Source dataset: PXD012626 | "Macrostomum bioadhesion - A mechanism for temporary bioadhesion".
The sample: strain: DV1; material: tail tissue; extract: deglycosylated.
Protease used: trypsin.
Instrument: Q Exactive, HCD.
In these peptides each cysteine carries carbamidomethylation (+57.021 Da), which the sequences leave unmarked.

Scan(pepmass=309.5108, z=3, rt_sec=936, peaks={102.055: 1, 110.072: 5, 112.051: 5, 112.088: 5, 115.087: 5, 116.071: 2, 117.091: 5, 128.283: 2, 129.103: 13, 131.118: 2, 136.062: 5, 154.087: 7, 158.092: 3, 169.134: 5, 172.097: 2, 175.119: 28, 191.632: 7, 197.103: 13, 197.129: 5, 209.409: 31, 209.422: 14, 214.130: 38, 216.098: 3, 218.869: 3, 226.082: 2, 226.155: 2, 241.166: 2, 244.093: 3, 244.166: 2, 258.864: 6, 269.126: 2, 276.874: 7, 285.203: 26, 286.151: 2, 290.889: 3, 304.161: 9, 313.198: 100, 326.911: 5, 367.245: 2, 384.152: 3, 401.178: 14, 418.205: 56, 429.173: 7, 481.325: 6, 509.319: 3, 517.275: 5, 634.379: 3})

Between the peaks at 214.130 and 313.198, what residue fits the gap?
The match is valine (V): gap 99.068, residue mass 99.068.

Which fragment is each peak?
y1 +R = 175.119, y2 +E = 304.161, y3 +N = 418.205, y4 +V = 517.275, b2 +GR = 214.130, b3 +V = 313.198, b5 +PV = 509.319, y1-NH3 = 158.092, y2-H2O = 286.151, y3-NH3 = 401.178, b2-NH3 = 197.103, a3 = 285.203, a5 = 481.325, internal VP-CO = 169.134, internal VP = 197.129, internal NE-CO = 216.098, internal NE-H2O = 226.082, internal NE = 244.093, imm(E) = 102.055, imm(R-NH3) = 112.088

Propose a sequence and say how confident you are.
- GRVPVNER (very high, 99%)

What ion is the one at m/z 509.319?
It is b5 at m/z 509.319: the first 5 residues (GRVPV), charge 1+.

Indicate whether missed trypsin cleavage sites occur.
1, on the C-terminal side of R2.

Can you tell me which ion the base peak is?
m/z 313.198 is identified as b3, representing the first 3 residues (GRV), charge 1+.

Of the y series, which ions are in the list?
y1, y2, y3 and y4.